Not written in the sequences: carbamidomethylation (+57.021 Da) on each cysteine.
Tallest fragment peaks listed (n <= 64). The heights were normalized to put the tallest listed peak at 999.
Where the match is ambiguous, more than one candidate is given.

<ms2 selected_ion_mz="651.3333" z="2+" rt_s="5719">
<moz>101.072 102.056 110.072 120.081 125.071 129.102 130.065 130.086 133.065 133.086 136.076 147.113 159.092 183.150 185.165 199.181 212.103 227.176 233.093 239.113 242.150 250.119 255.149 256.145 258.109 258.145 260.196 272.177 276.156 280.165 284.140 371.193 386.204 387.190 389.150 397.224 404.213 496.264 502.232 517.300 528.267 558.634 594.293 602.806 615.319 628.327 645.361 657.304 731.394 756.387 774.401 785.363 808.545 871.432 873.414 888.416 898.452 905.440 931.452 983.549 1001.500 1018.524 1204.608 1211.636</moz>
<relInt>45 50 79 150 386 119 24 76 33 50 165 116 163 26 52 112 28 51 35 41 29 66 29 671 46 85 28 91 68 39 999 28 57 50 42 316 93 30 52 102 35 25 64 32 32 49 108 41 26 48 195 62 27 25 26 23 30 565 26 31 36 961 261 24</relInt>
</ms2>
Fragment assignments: 147.11: y1; 276.16: y2; 404.21: y3; 517.30: y4; 645.36: y5; 774.40: y6; 905.44: y7; 1018.52: y8; 1204.61: y9; 602.81: y9²⁺; 284.14: b2; 397.22: b3; 528.27: b4; 657.30: b5; 785.36: b6; 898.45: b7; 129.10: y1-H2O; 130.09: y1-NH3; 258.15: y2-H2O; 386.20: y3-H2O; 387.19: y3-NH3; 628.33: y5-NH3; 756.39: y6-H2O; 888.42: y7-NH3; 1001.50: y8-NH3; 594.29: y9-NH3²⁺; 256.15: a2; 242.15: QL internal; 258.11: EQ internal; 371.19: EQL internal; 389.15: MEQ internal; 502.23: LMEQ internal; 101.07: immonium Q; 102.06: immonium E; 159.09: immonium W
Assignment: PWLMEQLQEK
Match confidence: 0.99
Mods: none; Molecular formula: C59H92N14O17S; Calculated monoisotopic mass: 1300.6486 Da; Precursor mass error: +2.7 ppm; Share of listed intensity explained: 76%; Cleavages seen: 9 of 9; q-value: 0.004; Protein match: 5'-3' exoribonuclease 1 (XRN1, P22147); Protein positions: 396-405; Protein's organism: Saccharomyces cerevisiae; Stretches of unproven order: none

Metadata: Sample organism: Saccharomyces cerevisiae. The sample: treatment: anti-FLAG pull-down (bait Xrn1-FLAG); extract: SDS-PAGE in-gel tryptic digest. The protein sample was treated with trypsin for digestion. Data were collected with HCD fragmentation on Q Exactive.